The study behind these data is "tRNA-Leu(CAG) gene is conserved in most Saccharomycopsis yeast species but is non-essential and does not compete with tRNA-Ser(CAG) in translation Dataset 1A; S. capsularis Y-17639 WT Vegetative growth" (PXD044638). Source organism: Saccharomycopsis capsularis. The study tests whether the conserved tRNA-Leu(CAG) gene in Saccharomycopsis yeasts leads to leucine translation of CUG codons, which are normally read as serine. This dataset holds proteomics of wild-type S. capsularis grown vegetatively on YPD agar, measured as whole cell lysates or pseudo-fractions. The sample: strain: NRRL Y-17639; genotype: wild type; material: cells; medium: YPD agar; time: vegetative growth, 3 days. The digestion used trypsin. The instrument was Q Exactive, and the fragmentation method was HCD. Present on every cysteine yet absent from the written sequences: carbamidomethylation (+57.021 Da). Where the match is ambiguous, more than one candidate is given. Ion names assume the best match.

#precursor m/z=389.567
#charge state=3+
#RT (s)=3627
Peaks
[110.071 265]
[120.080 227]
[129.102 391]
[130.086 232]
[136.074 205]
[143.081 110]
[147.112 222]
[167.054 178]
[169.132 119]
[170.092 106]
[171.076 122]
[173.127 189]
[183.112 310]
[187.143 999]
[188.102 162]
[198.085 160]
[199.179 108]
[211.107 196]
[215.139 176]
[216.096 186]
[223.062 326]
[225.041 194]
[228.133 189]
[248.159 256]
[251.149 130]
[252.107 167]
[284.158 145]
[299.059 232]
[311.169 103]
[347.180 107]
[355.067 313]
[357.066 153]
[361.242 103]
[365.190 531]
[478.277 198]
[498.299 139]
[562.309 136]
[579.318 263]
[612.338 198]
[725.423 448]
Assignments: 147.112 y1+ +K, 248.159 y2+ +T, 361.242 y3+ +I, 498.299 y4+ +H, 612.338 y5+ +N, 725.423 y6+ +L, 228.133 b2+ +LN, 129.102 y1-H2O+, 130.086 y1-NH3+, 211.107 b2-NH3+, 311.169 b3-H2O+, 365.190 int LNH, 478.277 int ILNH, 110.071 imm. H
Proposed peptide: LNTILNHITK, 0.99
PTMs: none; Calculated monoisotopic mass: 1165.6819 Da; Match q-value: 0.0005; Protein match: Protein transporter (DASC09_045680, A0AAV5QSX2)